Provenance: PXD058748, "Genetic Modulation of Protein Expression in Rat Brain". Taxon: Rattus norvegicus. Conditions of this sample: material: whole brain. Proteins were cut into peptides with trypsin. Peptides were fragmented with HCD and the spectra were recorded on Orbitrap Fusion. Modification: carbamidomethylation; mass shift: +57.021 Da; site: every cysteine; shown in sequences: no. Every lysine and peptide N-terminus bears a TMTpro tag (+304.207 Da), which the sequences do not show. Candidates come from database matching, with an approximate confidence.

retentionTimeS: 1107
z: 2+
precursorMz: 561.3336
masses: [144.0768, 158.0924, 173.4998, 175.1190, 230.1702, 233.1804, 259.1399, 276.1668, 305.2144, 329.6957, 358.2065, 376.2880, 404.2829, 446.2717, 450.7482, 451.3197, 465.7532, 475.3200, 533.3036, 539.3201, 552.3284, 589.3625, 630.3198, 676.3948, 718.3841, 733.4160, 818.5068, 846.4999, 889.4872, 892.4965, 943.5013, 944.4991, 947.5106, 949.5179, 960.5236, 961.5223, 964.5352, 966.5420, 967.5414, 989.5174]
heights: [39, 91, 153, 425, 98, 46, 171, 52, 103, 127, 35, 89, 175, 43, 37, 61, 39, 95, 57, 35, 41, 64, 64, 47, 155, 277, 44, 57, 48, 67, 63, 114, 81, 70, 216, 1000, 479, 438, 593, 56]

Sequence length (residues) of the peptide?
Residue count: 8.

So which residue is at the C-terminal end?
R, that is, arginine.

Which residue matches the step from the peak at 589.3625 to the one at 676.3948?
That is a gap of 87.0323, so it matches serine (S) (residue mass 87.0320).

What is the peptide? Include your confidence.
* VANSGITR, near certain

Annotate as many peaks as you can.
m/z 175.1190: y1
m/z 733.4160: b5
m/z 404.2829: b1
m/z 259.1399: y2-17
m/z 718.3841: y7
m/z 305.2144: cleaved tag
m/z 475.3200: b2
m/z 158.0924: y1-17
m/z 376.2880: a1
m/z 589.3625: b3
m/z 630.3198: y6-17
m/z 846.4999: b6
m/z 533.3036: y5
m/z 276.1668: y2
m/z 676.3948: b4
m/z 818.5068: a6
m/z 446.2717: y4
m/z 552.3284: precursor-18^2